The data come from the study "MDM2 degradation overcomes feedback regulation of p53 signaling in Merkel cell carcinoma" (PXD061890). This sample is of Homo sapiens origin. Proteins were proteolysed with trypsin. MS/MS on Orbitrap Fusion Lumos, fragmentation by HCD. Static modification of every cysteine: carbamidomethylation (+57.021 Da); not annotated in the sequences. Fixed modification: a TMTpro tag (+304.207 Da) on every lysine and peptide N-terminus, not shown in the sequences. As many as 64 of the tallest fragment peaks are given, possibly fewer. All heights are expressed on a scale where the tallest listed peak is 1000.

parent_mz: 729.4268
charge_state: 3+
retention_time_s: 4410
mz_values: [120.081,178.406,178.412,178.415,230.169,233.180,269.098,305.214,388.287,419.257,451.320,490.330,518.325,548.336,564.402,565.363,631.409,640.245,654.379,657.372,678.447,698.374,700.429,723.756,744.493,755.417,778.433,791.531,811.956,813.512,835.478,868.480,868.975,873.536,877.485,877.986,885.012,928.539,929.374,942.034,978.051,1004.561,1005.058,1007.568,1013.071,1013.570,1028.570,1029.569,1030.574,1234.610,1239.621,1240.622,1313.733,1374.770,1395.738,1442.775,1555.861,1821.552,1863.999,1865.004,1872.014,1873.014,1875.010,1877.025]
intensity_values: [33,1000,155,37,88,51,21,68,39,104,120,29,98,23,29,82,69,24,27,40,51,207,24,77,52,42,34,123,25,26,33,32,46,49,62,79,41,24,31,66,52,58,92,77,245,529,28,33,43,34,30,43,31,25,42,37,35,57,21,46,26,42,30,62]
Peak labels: 451.32 y1 | 565.36 y2 | 678.45 y3 | 791.53 y4 | 928.54 y5 | 1313.73 y9 | 657.37 y9^2 | 1442.78 y10 | 1555.86 y11 | 778.43 y11^2 | 419.26 b1 | 518.33 b2 | 631.41 b3 | 744.49 b4 | 873.54 b5 | 1395.74 b10 | 548.34 y2-NH3 | 490.33 a2 | 723.76 p-NH3^3 | 305.21 intact tag
What it could be:
1. NVLLEQSGIDILNK plus a sodium ion in place of a proton (+21.982 Da), site not determined (confidence 0.90)
Source protein: F-actin-uncapping protein LRRC16A (CARMIL1, Q5VZK9); Protein positions: 820-833; Protein's organism: Homo sapiens